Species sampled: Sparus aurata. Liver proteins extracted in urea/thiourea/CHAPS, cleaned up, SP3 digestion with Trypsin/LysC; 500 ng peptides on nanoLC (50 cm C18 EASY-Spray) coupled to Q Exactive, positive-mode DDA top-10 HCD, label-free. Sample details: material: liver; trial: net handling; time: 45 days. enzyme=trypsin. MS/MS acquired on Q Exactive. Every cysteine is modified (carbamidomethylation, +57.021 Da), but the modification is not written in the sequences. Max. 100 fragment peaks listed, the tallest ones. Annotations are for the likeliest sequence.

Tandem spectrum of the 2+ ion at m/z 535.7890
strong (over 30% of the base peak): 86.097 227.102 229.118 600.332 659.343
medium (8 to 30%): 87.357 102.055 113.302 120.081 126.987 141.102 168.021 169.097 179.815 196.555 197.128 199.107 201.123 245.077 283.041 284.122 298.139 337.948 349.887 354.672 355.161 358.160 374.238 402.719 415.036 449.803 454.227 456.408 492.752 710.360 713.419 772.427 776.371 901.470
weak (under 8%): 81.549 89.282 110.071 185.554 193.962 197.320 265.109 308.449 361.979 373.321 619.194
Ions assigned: immonium L/I 86.097 | immonium E 102.055 | a2 201.123 | b2 229.118 | internal-PEG 284.122 | internal-PEGA 355.161 | b3 358.160 | y4 374.238 | internal-PEGAV 454.227 | y6 600.332 | y7 713.419
Suggested sequence: IDELPEGAVK
Match probability: 0.90
Modified residues: none; Theoretical neutral mass: 1069.5655 Da; Intensity explained: 39%; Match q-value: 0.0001; Precursor neutral mass: 1069.563 Da; Residues the ladder does not order: I1-D2, P5-E6, G7-K10